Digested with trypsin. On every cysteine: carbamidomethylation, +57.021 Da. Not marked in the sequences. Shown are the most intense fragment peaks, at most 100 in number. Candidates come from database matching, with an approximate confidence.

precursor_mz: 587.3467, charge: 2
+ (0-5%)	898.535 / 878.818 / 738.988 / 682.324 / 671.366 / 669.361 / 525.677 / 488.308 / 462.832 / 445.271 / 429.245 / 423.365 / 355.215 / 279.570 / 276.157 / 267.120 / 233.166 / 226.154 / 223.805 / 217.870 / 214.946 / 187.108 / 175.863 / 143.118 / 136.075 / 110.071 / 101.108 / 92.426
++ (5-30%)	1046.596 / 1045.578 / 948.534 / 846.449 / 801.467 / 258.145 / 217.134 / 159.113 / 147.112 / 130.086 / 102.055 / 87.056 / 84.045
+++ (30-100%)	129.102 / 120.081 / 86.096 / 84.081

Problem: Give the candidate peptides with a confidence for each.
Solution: KPFALELVEK 99%

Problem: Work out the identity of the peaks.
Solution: y1 = 147.112, y2 = 276.157, y4 = 488.308, y7 = 801.467, y8 = 948.534, y9 = 1045.578, b2 = 226.154, b8 = 898.535, y1-H2O = 129.102, y1-NH3 = 130.086, y2-H2O = 258.145, b3-H2O = 355.215, b6-NH3 = 669.361, a1 = 101.108, int PFAL = 429.245, E-H2O immonium = 84.045, K-NH3 immonium = 84.081, L/I immonium = 86.096, E immonium = 102.055, F immonium = 120.081

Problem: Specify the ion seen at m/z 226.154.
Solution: The peak at m/z 226.154 is the ion b2, which here means the first 2 residues (KP), charge 1+.

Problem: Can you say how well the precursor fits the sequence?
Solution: We calculate m/z 587.3475, so the error is -1.4 ppm.